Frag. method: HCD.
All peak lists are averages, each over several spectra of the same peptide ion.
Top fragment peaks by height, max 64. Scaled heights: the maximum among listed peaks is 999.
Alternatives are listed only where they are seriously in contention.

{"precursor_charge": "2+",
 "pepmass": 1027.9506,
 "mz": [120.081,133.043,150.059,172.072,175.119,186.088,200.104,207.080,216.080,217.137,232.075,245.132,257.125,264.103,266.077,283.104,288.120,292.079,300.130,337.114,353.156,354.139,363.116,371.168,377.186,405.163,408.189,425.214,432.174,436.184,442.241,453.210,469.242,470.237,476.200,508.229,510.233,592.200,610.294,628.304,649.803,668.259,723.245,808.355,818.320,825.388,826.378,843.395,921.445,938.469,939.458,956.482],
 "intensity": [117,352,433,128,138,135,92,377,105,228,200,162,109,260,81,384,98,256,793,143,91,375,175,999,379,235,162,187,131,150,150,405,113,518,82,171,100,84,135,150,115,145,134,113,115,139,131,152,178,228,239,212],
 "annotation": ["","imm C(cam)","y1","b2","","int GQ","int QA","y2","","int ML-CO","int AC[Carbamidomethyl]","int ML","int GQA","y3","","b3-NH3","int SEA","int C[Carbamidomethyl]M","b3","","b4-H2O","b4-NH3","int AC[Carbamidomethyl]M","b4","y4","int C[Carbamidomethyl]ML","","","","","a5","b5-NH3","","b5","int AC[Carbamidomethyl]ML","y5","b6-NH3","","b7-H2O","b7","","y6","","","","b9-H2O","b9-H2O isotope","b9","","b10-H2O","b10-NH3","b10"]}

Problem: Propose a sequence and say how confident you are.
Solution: {"NGQAVGTNTIGSSEAC[Carbamidomethyl]MLGGM": "99%"}

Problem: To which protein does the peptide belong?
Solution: Glutamate decarboxylase alpha (gadA, P69908), residues 115 to 135 (shared; other genes: 1).

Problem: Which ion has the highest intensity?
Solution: The peak at m/z 371.168 comes from b4, that is, the first 4 residues (NGQA), charge 1+.

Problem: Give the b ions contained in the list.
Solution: b2, b3, b4, b5, b7, b9 and b10.